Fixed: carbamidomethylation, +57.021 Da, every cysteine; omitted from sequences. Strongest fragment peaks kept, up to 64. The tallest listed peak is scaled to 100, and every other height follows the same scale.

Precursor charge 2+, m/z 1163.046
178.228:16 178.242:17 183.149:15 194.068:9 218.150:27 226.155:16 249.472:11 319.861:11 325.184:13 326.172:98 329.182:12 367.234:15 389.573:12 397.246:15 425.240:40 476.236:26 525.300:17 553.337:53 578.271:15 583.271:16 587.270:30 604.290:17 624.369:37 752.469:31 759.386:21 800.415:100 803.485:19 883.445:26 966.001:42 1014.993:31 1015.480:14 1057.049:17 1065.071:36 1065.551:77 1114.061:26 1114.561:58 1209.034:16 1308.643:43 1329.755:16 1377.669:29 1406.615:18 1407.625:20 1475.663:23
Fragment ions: 218.150 -> y2, 476.236 -> y4, 604.290 -> y5, 800.415 -> y7, 1406.615 -> y12, 525.300 -> b5, 624.369 -> b6, 752.469 -> b7, 329.182 -> y3-H2O, 587.270 -> y5-NH3, 883.445 -> y8-H3PO4, 1308.643 -> y12-H3PO4, 1475.663 -> y13-H3PO4, 1114.061 -> precursor-H3PO4 2+, 325.184 -> internal PVQ, 326.172 -> internal PLD, 425.240 -> internal PLDV, 553.337 -> internal PLDVK, 583.271 -> internal PVQEE, 1114.561 -> precursor-H3PO4 2+ isotope, 1407.625 -> y12 isotope
Best candidate: AKPLDVKS(+79.97)PEAQT(+79.97)PVQEEAK (confidence 0.90)
Mods: phosphorylation on S8 and phosphorylation on T13
Elemental formula: C94H159N25O39P2
Calculated mass: 2324.0702 Da
Matched intensity: 61%
Bond coverage: 8 of 19
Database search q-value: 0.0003
Taxon: Mus musculus
Measured neutral mass: 2324.077 Da
Order not shown by the fragments: A1-D5, P9-T13, P14-V15, A19-K20

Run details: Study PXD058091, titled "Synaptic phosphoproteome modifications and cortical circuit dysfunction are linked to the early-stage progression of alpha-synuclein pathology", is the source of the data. This sample is of Mus musculus origin. Cleaved with trypsin. Mass spectrometer Orbitrap Fusion Lumos, fragmentation HCD.